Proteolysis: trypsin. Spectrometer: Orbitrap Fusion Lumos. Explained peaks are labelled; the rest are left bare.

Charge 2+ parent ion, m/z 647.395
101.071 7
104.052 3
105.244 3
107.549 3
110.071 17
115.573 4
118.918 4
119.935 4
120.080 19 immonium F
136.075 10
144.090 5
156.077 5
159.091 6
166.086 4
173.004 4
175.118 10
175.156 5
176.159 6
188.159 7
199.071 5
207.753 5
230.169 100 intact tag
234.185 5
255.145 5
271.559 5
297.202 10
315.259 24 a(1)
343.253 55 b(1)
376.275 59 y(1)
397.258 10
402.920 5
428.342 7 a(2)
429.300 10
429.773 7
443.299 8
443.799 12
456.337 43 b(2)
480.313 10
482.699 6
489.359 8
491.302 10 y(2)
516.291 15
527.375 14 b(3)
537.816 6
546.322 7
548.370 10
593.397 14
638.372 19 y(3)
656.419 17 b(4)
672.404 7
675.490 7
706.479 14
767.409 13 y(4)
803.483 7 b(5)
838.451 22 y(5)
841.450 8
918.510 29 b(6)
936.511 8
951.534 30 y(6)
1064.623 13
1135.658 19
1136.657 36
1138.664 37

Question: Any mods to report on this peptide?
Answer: Yes. Modification(s): a TMT 6/10/11-plex tag on the N-terminus and a TMT 6/10/11-plex tag on K7.

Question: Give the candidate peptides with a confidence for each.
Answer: [TMT6plex]-LLAEFDK[TMT6plex] (99%)

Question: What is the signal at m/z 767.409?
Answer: The ion y(4) gives the peak at m/z 767.409; it corresponds to the last 4 residues (EFDK), charge 1+.